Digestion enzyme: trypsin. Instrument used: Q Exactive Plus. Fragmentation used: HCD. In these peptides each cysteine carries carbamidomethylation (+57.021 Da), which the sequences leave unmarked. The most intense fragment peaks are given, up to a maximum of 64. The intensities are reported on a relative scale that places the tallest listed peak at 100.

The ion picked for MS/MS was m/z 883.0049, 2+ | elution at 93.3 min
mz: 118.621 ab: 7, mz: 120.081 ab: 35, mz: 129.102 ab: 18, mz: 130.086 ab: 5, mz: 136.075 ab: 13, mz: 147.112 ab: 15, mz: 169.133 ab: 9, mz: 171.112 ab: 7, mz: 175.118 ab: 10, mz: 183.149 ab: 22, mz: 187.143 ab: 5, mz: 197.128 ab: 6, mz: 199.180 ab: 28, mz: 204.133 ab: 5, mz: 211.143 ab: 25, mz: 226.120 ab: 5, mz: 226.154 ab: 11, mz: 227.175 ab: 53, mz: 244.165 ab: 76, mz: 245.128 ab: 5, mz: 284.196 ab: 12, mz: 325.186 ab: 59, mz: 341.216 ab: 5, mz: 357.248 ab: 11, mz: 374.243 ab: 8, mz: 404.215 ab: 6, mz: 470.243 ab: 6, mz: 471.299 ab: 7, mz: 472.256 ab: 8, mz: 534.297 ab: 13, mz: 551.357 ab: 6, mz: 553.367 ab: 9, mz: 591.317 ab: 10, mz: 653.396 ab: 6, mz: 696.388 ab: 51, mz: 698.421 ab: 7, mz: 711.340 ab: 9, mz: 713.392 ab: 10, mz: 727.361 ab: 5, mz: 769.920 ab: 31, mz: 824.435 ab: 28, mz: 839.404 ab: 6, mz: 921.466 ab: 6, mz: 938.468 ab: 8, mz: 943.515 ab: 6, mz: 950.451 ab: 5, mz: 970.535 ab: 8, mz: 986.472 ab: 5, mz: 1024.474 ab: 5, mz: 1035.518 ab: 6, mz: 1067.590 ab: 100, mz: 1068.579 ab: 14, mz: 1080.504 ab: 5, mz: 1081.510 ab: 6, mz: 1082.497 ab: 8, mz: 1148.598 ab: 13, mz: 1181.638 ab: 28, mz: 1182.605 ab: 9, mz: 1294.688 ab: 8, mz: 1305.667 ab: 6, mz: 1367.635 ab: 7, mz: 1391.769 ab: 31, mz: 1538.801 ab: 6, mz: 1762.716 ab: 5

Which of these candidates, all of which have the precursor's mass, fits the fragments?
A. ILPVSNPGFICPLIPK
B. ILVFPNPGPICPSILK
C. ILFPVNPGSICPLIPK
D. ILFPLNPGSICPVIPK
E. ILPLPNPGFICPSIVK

ILFPLNPGSICPVIPK, candidate D. Matches among the b and y ions: 5 for A, 3 for B, 9 for C, 17 for D and 3 for E.

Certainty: 99%
Matched peaks:
m/z 120.08: Imm-F
m/z 129.10: y1-18
m/z 130.09: y1-17
m/z 147.11: y1
m/z 169.13: internal PV-28
m/z 183.15: internal PL-28
m/z 197.13: internal PV
m/z 199.18: a2
m/z 211.14: internal PL
m/z 226.15: y2-18
m/z 227.18: b2
m/z 244.17: y2
m/z 245.13: internal FP
m/z 325.19: internal PLN
m/z 357.25: y3
m/z 374.24: b3
m/z 470.24: internal ICPV
m/z 471.30: b4
m/z 472.26: internal FPLN
m/z 534.30: y10^2
m/z 553.37: y5
m/z 591.32: y11^2
m/z 696.39: y13^2
m/z 698.42: b6
m/z 713.39: y6
m/z 769.92: y14^2
m/z 970.54: y9
m/z 1067.59: y10
m/z 1181.64: y11
m/z 1391.77: y13